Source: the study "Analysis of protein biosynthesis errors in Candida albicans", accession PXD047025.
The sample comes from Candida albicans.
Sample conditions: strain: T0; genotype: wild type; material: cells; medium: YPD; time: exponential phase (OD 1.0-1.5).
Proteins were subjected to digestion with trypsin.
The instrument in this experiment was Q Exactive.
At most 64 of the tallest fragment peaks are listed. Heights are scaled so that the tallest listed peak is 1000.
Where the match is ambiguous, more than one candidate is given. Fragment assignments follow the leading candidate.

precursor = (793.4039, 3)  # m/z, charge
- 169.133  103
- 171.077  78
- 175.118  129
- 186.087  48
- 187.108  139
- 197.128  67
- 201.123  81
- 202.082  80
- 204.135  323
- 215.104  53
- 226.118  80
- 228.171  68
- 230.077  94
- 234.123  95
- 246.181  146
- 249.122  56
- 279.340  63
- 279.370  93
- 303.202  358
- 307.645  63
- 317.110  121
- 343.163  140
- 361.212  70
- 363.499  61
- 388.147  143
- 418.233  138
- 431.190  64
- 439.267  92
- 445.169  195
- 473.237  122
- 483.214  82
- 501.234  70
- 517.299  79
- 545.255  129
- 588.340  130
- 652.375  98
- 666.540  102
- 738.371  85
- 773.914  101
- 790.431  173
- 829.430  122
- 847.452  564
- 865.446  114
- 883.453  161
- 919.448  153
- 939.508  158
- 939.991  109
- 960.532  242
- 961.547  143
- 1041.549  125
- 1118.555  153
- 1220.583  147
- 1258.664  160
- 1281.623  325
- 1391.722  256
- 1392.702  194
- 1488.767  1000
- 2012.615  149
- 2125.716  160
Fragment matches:
847.452,y8+
303.202,y2+
1281.623,b11+
204.135,y1+
960.532,y9+
939.508,y16++
1118.555,b10+
388.147,b4+
343.163,internal NDL
187.108,y1-NH3+
418.233,y3+
588.340,y5+
829.430,y8-H2O+
473.237,a5+
317.110,internal SND
483.214,b5-H2O+
517.299,y4+
501.234,b5+
Putative IDs:
1) ASNDLINKDFYHLSTAAVDVK[+57.0215] (toss-up, 60%)
2) ASNDLINKDFYHLSTAAVD[+57.0215]VK (long shot, 15%)
3) none of these (long shot, 25%)
The peaks do not settle the modification site.
Neutral mass: 2377.190 Da